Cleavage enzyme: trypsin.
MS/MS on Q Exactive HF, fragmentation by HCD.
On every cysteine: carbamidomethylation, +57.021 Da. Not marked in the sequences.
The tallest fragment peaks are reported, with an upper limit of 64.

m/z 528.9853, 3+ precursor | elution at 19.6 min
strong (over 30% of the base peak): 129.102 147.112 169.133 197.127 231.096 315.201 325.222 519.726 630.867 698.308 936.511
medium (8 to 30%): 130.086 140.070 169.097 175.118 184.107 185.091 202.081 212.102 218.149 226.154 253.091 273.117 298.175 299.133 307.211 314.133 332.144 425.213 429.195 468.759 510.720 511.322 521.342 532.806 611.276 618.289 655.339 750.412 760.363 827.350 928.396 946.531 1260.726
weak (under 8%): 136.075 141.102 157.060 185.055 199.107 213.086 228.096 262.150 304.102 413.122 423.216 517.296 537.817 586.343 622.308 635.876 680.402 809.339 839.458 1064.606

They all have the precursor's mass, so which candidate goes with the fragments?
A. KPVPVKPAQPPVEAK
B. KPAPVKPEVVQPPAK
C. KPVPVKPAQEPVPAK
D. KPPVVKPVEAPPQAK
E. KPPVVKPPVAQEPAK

Answer: C
Ion matches (b and y): 13 for A, 6 for B, 18 for C, 11 for D and 13 for E.

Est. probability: 0.99
Annotation: 129.10 (y1-H2O), 130.09 (y1-NH3), 147.11 (y1), 218.15 (y2), 226.15 (b2), 298.18 (y3-NH3), 307.21 (b3-H2O), 315.20 (y3), 325.22 (b3), 468.76 (y9++), 511.32 (y5), 521.34 (b5), 532.81 (y10++), 537.82 (b10++), 586.34 (b11++), 630.87 (y12++), 635.88 (b12++), 680.40 (y13++), 750.41 (y7-H2O), 839.46 (y8), 936.51 (y9), 1064.61 (y10), 1260.73 (y12)